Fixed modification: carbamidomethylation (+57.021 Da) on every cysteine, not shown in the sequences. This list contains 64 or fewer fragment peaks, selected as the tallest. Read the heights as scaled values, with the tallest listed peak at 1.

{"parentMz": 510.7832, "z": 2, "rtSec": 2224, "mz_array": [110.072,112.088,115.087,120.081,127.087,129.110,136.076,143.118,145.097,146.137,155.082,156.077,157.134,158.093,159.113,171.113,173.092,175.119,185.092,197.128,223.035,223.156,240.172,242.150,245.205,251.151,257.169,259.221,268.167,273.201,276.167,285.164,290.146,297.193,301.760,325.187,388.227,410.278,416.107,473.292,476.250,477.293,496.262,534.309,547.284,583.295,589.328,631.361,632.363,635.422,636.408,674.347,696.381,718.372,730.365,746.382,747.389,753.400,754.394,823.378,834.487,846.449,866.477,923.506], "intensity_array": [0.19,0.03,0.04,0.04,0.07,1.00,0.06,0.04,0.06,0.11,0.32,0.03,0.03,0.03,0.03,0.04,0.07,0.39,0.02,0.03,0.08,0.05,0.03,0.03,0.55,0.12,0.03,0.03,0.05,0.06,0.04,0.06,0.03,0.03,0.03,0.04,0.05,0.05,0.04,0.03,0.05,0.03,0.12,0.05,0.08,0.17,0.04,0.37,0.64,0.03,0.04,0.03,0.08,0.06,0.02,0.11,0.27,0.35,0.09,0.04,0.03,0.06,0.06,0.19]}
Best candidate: PGIGLSPSHR [99%]
Calculated mass: 1019.5512 Da
Error: +0.6 ppm
Bonds covered: 7 of 9
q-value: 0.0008
Source protein: Auxilin (DNAJC6, O75061)
Protein positions: 200-209
Measured neutral mass: 1019.552 Da
Order not shown by the fragments: P7-H9
Annotated peaks: 110.07 Imm-H | 112.09 Imm-R-NH3 | 127.09 a2 | 155.08 b2 | 158.09 y1-NH3 | 175.12 y1 | 240.17 a3 | 268.17 b3 | 297.19 a4 | 325.19 b4 | 496.26 y4 | 583.30 y5 | 696.38 y6 | 753.40 y7 | 846.45 b9 | 866.48 y8 | 923.51 y9

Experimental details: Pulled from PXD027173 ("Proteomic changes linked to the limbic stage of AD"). Sample origin: Homo sapiens. Experimental condition: material: brain tissue, entorhinal cortex; clinical group: Alzheimer's disease (Braak stage III-IV); extract: NAS-d3 chemical acetylation, unenriched peptides (global proteome and acetylome). The protease used was trypsin. These are HCD spectra acquired on Q Exactive HF.